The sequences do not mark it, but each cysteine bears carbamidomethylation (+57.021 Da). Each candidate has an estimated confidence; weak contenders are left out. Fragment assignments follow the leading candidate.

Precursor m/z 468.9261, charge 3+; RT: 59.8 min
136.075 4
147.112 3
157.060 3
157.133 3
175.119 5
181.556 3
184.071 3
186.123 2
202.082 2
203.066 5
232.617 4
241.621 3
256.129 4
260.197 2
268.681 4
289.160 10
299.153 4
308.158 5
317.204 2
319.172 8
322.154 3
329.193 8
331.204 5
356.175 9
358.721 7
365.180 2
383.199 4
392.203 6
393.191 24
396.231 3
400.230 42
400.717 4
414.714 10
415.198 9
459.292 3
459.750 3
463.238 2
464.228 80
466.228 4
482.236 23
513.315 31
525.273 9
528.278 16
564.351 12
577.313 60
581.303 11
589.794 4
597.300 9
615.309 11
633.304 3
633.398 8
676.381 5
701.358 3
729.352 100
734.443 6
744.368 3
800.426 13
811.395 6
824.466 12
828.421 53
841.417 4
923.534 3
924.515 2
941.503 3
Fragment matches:
175.119: y(1) +R
319.172: y(3) +GS
482.236: y(4) +Y
241.621: y(4)++
581.303: y(5) +V
744.368: y(6) +Y
841.417: y(7) +P
564.351: b(5)
331.204: b(6)++ +P
824.466: b(7) +Y
923.534: b(8) +V
464.228: y(4)-H2O
232.617: y(4)-H2O++
136.075: immonium Y
Candidate sequences:
1) KPQPIPYVYGSR (0.99)
Chemical formula: C66H101N17O17 | Calculated mass: 1403.7561 Da | Intensity explained: 25% | Bonds covered: 6 of 11 | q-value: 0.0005 | Taxon: Mus musculus | Neutral mass: 1403.756 Da | Peptide ends: one end was not made by the enzyme | Order taken from the database: K1-I5, G10-S11

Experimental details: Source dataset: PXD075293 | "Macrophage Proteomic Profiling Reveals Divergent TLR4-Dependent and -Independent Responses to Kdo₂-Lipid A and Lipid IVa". organism=Mus musculus. Conditions of this sample: strain: immortalized bone-marrow-derived macrophages (iBMDM); material: cells; genotype: wild type; treatment: Pam3CSK4 priming then transfected Kdo2-lipid A (double stimulation); time: 6 h priming then 24 h transfection. Peptides were produced with trypsin as the protease. Tandem mass spectra were obtained on LTQ Orbitrap Elite by means of HCD fragmentation.